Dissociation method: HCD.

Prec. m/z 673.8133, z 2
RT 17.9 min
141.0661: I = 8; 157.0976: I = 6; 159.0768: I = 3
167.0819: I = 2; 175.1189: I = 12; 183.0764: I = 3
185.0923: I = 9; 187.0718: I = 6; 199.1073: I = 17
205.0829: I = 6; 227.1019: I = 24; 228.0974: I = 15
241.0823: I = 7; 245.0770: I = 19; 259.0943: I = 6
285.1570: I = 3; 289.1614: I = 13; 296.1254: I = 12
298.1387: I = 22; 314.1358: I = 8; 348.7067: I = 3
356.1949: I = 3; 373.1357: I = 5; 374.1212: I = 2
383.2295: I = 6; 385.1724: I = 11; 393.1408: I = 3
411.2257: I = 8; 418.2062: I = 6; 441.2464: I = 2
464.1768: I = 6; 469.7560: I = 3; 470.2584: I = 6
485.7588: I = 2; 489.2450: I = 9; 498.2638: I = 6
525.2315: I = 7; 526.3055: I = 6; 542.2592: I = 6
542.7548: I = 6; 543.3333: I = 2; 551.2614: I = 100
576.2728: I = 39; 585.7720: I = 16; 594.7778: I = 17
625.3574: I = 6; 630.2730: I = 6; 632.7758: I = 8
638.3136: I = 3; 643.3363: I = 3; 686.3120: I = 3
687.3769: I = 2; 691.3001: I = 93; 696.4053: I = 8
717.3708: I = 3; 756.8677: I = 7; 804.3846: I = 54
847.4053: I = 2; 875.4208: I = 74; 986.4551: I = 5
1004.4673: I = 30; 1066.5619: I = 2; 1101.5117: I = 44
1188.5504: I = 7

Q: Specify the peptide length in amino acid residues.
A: A total of 13 residues.

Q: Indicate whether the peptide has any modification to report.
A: None to report.

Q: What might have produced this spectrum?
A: GTSPEAIDSAENR (confidence 99%)

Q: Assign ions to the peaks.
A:
ion	m/z
b2-H2O+	141.0661
SP-CO internal	157.0976
b2+	159.0768
SP-H2O internal	167.0819
y1+	175.1189
SP internal	185.0923
PE-CO internal	199.1073
PE internal	227.1019
b3-H2O+	228.0974
y2+	289.1614
SPE-H2O internal	296.1254
PEA internal	298.1387
SPE internal	314.1358
SPEA internal	385.1724
PEAI internal	411.2257
y3+	418.2062
y4+	489.2450
b6-H2O+	525.2315
y10-H2O++	542.2592
y10++	551.2614
y5+	576.2728
y11-H2O++	585.7720
y11++	594.7778
b7-H2O+	638.3136
y6+	691.3001
y7+	804.3846
y8+	875.4208
y9-H2O+	986.4551
y9+	1004.4673
y10+	1101.5117
y11+	1188.5504